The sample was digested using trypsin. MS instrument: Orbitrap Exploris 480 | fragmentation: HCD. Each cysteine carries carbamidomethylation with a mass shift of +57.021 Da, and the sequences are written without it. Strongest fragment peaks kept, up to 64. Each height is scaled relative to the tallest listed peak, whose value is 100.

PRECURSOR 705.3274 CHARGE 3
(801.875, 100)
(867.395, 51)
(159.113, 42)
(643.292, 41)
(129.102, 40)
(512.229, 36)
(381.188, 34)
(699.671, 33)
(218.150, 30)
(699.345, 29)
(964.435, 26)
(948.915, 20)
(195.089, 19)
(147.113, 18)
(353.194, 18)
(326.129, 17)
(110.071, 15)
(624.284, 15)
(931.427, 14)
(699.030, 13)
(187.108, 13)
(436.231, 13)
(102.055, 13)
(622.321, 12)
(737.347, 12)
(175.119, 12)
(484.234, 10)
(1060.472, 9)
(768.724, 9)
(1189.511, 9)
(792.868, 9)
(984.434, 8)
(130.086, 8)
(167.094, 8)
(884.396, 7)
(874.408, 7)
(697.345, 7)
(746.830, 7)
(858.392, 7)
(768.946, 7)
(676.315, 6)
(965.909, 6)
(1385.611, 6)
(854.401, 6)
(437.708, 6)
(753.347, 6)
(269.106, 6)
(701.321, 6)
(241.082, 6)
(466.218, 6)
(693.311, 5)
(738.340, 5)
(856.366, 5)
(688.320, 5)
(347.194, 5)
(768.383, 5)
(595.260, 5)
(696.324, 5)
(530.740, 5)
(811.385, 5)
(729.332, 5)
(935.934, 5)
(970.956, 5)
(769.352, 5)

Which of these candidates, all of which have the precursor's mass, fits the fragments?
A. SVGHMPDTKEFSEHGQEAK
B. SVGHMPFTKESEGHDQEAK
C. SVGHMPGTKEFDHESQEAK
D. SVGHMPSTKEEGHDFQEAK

Answer: D (SVGHMPSTKEEGHDFQEAK). Tally of matched b and y ions: 14 for A, 14 for B, 14 for C and 24 for D.

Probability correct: 0.99
Peak assignments:
immonium E 102.055
immonium H 110.071
y1-H2O 129.102
y1-NH3 130.086
y1 147.113
a2 159.113
GH-CO internal 167.094
b2 187.108
GH internal 195.089
y2 218.150
HM internal 269.106
GHM internal 326.129
y3 347.194
a4 353.194
b4 381.188
y7++ 437.708
y8++ 466.218
a5 484.234
b5 512.229
y9++ 530.740
y10++ 595.260
y5 622.321
y16+++ 624.284
y17+++ 643.292
y18+++ 676.315
y12-NH3++ 701.321
y6 737.347
b14++ 746.830
y13++ 753.347
y14-H2O++ 792.868
y14++ 801.875
y15-H2O++ 858.392
y15++ 867.395
y7 874.408
b16++ 884.396
y8 931.427
b17++ 948.915
y17++ 964.435
b18++ 984.434
y9 1060.472
y10 1189.511